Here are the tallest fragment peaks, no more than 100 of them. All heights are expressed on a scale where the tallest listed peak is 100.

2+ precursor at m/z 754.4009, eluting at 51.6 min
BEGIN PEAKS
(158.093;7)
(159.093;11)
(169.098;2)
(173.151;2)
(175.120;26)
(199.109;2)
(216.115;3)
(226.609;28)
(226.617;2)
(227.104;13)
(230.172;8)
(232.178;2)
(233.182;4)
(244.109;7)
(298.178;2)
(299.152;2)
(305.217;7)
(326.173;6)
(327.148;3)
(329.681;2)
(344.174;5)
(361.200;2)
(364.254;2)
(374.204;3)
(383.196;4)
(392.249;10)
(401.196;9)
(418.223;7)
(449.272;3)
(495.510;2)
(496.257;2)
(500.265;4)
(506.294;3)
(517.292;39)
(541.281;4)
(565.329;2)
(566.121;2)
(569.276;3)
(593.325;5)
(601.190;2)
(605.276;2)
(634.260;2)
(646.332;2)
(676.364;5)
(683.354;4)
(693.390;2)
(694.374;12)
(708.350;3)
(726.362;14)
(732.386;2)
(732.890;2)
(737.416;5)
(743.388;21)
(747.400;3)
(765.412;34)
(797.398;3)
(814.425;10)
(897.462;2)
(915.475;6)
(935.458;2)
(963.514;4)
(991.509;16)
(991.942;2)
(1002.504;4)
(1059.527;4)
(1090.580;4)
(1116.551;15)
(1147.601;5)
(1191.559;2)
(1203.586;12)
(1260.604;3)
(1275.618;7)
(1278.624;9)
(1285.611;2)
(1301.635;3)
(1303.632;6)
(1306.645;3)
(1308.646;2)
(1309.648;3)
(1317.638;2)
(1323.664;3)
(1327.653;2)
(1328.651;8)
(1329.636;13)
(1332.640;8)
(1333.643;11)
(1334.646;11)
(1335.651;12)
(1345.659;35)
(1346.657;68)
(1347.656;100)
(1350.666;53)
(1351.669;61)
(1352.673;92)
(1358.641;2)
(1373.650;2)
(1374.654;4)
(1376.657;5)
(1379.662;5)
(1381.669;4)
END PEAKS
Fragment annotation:
| m/z | ion |
|---|---|
| 175.120 | y1 +R |
| 361.200 | y2 +W |
| 418.223 | y3 +G |
| 517.292 | y4 +V |
| 646.332 | y5 +E |
| 743.388 | y6 +P |
| 814.425 | y7 +A |
| 915.475 | y8 +T |
| 1002.504 | y9 +S |
| 1059.527 | y10 +G |
| 1116.551 | y11 +G |
| 392.249 | b1 +[TMTpro]-S |
| 449.272 | b2 +G |
| 506.294 | b3 +G |
| 593.325 | b4 +S |
| 694.374 | b5 +T |
| 765.412 | b6 +A |
| 991.509 | b8 +PE |
| 1090.580 | b9 +V |
| 1147.601 | b10 +G |
| 158.093 | y1-NH3 |
| 344.174 | y2-NH3 |
| 401.196 | y3-NH3 |
| 500.265 | y4-NH3 |
| 726.362 | y6-NH3 |
| 797.398 | y7-NH3 |
| 897.462 | y8-H2O |
| 676.364 | b5-H2O |
| 747.400 | b6-H2O |
| 364.254 | a1 |
| 565.329 | a4 |
| 737.416 | a6 |
| 963.514 | a8 |
| 326.173 | int. PEV |
| 383.196 | int. PEVG |
| 569.276 | int. PEVGW |
| 159.093 | W immonium |
| 305.217 | whole tag |
First choice: [TMTpro]-SGGSTAPEVGWR [firm]
PTMs: a TMTpro tag on the N-terminus | Theoretical neutral mass: 1506.7751 Da | Explained intensity: 33% | Backbone bonds with an ion: 11 of 11 | Protein match: Potassium voltage-gated channel subfamily B member 1 (Kcnb1, Q03717) | Position in protein: 616-627 | Taxon: Mus musculus | Precursor neutral mass: 1506.787 Da

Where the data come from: The analysed material came from Mus musculus. The study examines how protein solubility changes in mouse neocortex during aging, profiling the insoluble proteome (insolubilome) as a readout of proteostasis. Neocortex tissue fractions from mice of different ages were labelled with 18-plex TMT, pooled and fractionated, so every run contains all conditions. The sample: run type: fraction series; material: neocortex; fraction: basic pH fraction 54. Proteolysis was carried out with trypsin. Instrument = Orbitrap Exploris 480; fragmentation = HCD.